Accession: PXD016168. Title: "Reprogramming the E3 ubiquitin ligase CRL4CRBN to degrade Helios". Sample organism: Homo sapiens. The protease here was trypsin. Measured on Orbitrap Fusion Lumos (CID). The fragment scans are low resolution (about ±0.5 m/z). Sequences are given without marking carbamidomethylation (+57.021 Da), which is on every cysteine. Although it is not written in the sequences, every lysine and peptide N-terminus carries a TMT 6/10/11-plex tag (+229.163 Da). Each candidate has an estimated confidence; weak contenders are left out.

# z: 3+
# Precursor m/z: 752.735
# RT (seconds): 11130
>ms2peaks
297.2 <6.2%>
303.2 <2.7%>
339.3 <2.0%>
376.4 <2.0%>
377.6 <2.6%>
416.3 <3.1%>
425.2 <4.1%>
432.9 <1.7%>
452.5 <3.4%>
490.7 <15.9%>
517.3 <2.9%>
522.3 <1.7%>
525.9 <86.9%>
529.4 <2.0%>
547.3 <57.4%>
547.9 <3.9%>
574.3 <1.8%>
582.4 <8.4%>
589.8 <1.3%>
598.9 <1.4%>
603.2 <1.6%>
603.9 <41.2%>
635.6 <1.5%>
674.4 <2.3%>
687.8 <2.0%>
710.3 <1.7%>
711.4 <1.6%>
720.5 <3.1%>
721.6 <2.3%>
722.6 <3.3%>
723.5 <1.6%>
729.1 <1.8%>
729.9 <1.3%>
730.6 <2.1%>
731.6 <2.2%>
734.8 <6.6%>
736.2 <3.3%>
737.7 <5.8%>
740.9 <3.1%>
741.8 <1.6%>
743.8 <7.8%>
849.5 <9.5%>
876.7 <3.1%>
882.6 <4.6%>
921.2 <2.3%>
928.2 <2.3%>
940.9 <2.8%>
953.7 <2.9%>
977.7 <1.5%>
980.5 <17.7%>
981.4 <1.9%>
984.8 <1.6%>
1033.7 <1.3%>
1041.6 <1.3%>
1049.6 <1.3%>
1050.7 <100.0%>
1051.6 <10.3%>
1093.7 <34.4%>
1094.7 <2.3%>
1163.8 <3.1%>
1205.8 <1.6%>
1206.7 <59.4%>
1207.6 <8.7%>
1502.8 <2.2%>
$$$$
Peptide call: CLACDMLIPAQPQLLQR
Chance of being right: 0.99
Runners-up: none
Modifications: only the fixed ones
Molecular formula: C94[13C]4H167N26[15N]O27S3
Intensity explained: 81%
Backbone bonds with an ion: 10 of 16
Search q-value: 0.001
From protein: A-kinase anchor protein 8 (AKAP8, O43823)
Protein positions: 481-497
Precursor neutral mass: 2255.183 Da
Peptide ends: one end was not made by the enzyme
Assigned peaks: y2 at 303.2 | y3 at 416.3 | b6²⁺ at 490.7 | y9²⁺ at 525.9 | y4 at 529.4 | b7²⁺ at 547.3 | y10²⁺ at 582.4 | b8²⁺ at 603.9 | b5 at 849.5 | y7 at 882.6 | b14²⁺ at 921.2 | y8 at 953.7 | b6 at 980.5 | b6 iso1 at 981.4 | y9 at 1050.7 | y9 iso1 at 1051.6 | b7 at 1093.7 | b7 iso1 at 1094.7 | y10 at 1163.8 | b8 at 1206.7 | b8 iso1 at 1207.6 | b11 at 1502.8